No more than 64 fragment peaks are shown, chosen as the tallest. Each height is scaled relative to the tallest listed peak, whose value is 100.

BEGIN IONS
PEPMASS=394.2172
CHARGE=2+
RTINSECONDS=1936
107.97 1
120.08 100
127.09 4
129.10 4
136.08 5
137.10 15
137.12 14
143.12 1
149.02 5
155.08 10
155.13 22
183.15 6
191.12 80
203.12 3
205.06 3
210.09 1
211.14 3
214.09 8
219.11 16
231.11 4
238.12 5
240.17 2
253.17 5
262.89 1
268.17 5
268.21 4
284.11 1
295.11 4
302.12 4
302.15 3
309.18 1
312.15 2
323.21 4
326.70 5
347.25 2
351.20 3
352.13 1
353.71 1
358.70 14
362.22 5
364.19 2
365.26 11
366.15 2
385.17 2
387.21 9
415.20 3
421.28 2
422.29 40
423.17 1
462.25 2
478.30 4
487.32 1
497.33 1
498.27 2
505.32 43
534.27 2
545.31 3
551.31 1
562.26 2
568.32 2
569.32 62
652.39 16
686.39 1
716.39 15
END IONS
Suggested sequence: AFM[Oxidation]GPLK[Label:13C(6)15N(2)]
Conf.: 99%
PTMs: oxidation on M3 and a heavy SILAC label on K7; Molecular formula: C30[13C]6H58N6[15N]2O9S; Theoretical neutral mass: 786.4189 Da; Precursor mass error: +1.1 ppm; Share of listed intensity explained: 82%; Bond coverage: 6 of 6; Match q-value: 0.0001; Protein match: Large ribosomal subunit protein uL3 (RPL3, P39023); Residues: 387-393; Taxon: Homo sapiens
Explained peaks:
155.13 y1 +K[Label:13C(6)15N(2)]
268.21 y2 +L
365.26 y3 +P
422.29 y4 +G
569.32 y5 +M[Oxidation]
716.39 y6 +F
358.70 y6++
219.11 b2 +AF
366.15 b3 +M[Oxidation]
423.17 b4 +G
137.12 y1-H2O
347.25 y3-H2O
505.32 y5-CH4SO
652.39 y6-CH4SO
326.70 y6-CH4SO++
302.15 b3-CH4SO
191.12 a2
362.22 p-CH4SO++
127.09 int. GP-CO
155.08 int. GP
183.15 int. PL-CO
205.06 int. M[Oxidation]G
211.14 int. PL
268.17 int. GPL
295.11 int. FM[Oxidation]
302.12 int. M[Oxidation]GP
352.13 int. FM[Oxidation]G
415.20 int. M[Oxidation]GPL
120.08 Imm-F

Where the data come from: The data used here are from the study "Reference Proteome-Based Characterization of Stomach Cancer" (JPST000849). The sample analysed here came from Homo sapiens. Enzymatic digestion was performed using trypsin. The mass spectrometer used was Q Exactive, with HCD as the fragmentation method.